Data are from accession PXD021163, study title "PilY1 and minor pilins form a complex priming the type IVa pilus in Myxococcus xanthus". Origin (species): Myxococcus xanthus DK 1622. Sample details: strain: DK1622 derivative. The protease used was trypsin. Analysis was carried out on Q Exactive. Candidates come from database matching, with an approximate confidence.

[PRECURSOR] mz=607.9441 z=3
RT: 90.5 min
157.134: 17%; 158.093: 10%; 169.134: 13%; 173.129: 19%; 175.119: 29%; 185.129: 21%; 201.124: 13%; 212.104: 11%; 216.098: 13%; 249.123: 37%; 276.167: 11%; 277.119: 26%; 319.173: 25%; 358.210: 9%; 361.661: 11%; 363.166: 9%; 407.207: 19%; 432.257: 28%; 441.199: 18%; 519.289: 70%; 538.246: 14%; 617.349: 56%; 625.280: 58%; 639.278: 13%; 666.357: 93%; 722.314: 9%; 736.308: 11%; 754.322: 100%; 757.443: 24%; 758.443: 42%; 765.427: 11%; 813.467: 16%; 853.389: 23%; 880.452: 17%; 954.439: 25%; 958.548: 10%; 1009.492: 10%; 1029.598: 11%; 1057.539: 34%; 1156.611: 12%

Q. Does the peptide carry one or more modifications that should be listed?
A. No, nothing to report.

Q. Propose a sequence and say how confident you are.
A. FETNFTQTVESMMTR (prob. 99%)

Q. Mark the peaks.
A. 158.093 -> y1-17 | 175.119 -> y1 | 249.123 -> a2 | 276.167 -> y2 | 277.119 -> b2 | 363.166 -> int TNF | 407.207 -> y3 | 538.246 -> y4 | 625.280 -> y5 | 639.278 -> b5 | 722.314 -> b6-18 | 736.308 -> y6-18 | 754.322 -> y6 | 853.389 -> y7 | 954.439 -> y8

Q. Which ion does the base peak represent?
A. mz=754.322; ion=y6; description=the last 6 residues (ESMMTR), charge 1+

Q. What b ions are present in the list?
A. b2 and b5.